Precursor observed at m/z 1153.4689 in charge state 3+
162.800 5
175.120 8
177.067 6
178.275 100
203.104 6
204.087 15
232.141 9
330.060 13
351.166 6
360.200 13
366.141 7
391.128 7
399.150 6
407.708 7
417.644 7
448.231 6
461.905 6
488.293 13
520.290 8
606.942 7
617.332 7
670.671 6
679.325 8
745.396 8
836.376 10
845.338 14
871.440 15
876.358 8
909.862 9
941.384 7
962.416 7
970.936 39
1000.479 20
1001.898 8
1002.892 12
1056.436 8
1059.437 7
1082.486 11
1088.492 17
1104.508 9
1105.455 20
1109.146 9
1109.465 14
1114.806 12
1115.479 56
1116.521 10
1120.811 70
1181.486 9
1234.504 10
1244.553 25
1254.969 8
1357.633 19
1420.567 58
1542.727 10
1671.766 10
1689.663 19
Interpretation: TEC[Carbamidomethyl]EGKREDEGEPGDEGQLEDEGS[Phospho]QEKQGR (confident)
Molecular formula: C131H209N42O64PS
Calculated monoisotopic mass: 3457.3849 Da
Mass error: -0.0 ppm
Share of listed intensity explained: 53%
Precursor neutral mass: 3457.385 Da
Assignments:
ion	m/z
y1	175.120
a2	203.104
y2	232.141
y3	360.200
b3	391.128
internal EPGD	399.150
y7-H3PO4++	407.708
y4	488.293
y5	617.332
y12-H3PO4++	679.325
y6	745.396
y15-H3PO4++	836.376
b15++	845.338
y8-H3PO4	871.440
y15-H2O++	876.358
b16++	909.862
y18-H3PO4++	970.936
y9-H3PO4	1000.479
b9	1105.455
p-H3PO4+++	1120.811
b10	1234.504
y11-H3PO4	1244.553
y12-H3PO4	1357.633
b12	1420.567
y14-H3PO4	1542.727
y15-H3PO4	1671.766
b15	1689.663

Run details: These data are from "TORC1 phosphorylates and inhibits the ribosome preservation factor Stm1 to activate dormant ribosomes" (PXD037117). Species in the dataset: Saccharomyces cerevisiae and Homo sapiens. Sample details: extract: phosphopeptides (Fe(III)-IMAC enrichment). The peptides were measured on Orbitrap Fusion Lumos.